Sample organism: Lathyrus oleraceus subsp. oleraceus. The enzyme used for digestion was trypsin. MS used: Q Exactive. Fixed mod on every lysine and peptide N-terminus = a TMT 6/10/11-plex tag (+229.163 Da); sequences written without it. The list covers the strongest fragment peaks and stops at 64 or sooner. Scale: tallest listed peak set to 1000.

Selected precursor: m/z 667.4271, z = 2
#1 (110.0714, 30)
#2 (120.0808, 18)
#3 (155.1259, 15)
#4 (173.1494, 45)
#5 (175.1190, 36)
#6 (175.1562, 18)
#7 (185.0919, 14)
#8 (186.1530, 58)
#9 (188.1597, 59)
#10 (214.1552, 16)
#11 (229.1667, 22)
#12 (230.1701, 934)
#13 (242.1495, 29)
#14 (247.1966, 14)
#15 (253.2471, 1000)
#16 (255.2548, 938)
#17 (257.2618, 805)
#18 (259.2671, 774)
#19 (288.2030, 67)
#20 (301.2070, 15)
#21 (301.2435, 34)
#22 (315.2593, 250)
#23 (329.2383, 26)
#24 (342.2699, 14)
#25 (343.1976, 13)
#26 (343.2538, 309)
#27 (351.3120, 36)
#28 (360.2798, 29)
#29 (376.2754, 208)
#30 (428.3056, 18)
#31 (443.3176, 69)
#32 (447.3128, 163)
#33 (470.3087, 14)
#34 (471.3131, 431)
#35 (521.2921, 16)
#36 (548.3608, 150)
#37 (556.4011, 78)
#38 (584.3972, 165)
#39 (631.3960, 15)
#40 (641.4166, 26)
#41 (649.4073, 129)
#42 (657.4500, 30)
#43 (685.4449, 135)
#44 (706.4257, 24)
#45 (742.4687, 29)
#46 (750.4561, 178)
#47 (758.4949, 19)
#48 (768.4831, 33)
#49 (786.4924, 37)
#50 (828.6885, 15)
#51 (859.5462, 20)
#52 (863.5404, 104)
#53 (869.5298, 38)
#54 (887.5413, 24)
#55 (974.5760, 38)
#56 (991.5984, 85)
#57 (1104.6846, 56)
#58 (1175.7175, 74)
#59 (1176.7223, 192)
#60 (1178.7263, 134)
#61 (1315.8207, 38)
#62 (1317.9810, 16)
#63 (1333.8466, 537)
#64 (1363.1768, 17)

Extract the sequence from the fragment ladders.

The neutral mass of the precursor (m/z 667.4271, 2+) is 1332.840 Da.

With water plus a proton (19.018) as the starting point, the y ladder from the C-terminus reads:
y1 376.2754: +357.2576 = K(+229.16)
y2 447.3128: +71.0374 = A
y3 548.3608: +101.0480 = T
y4 649.4073: +101.0465 = T
y5 750.4561: +101.0488 = T
y6 863.5404: +113.0843 = L/I
y7 991.5984: +128.0580 = Q
Last y ion to MH+: 342.25 = L/I with the terminal +229.16

b ions, from the N-terminus, starting at a proton (1.007):
b1 343.2538: +342.2465 = L/I with the terminal +229.16
b2 471.3131: +128.0593 = Q
b3 584.3972: +113.0841 = L/I
b4 685.4449: +101.0477 = T
b5 786.4924: +101.0475 = T
b6 887.5413: +101.0489 = T
Subtracting water and the last b ion from MH+: 428.30 = tentatively A + K(+229.16), order unknown

With a calculated mass of 1332.838 Da, LQLTTTAK is the matched peptide. Caveat: nothing in these steps tells L from I.

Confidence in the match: high
What each peak is: cleaved tag (230.1701), a1 (315.2593), internal-QLT (343.1976), b1 (343.2538), y1 (376.2754), a2 (443.3176), y2 (447.3128), b2 (471.3131), y3 (548.3608), a3 (556.4011), b3 (584.3972), y4-18 (631.3960), y4 (649.4073), a4 (657.4500), b4 (685.4449), y5 (750.4561), a5 (758.4949), b5-18 (768.4831), b5 (786.4924), a6 (859.5462), y6 (863.5404), b6-18 (869.5298), b6 (887.5413), y7-17 (974.5760), y7 (991.5984), precursor (1333.8466)